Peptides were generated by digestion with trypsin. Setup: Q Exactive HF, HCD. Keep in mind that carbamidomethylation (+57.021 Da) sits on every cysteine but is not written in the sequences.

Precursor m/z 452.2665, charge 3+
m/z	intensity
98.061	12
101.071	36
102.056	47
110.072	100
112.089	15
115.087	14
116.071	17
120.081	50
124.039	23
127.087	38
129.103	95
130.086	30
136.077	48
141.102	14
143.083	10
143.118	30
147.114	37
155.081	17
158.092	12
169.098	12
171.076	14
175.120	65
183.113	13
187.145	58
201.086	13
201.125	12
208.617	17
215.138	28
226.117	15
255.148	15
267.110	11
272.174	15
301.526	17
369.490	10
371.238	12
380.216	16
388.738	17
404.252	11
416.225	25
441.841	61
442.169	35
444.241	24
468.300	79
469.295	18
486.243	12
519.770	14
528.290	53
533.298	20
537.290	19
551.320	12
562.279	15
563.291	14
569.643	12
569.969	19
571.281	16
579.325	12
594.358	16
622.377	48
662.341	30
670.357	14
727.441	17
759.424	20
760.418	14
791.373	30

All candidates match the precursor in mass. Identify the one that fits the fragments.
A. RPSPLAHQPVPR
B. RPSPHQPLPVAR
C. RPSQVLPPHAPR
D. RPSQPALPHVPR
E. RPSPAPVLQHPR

RPSPLAHQPVPR, listed as A. Matched b and y ions: 9 for A, 2 for B, 3 for C, 4 for D and 5 for E.

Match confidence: 99%
Identified fragments: y(1) (175.120) | y(2) (272.174) | y(3) (371.238) | y(4) (468.300) | b(5) (551.320) | b(6) (622.377) | b(7) (759.424) | b(7)++ (380.216) | b(8)++ (444.241) | y(1)-NH3 (158.092) | y(2)-NH3 (255.148) | y(5)-NH3 (579.325) | b(10)-H2O++ (533.298) | immonium Q (101.071) | immonium H (110.072)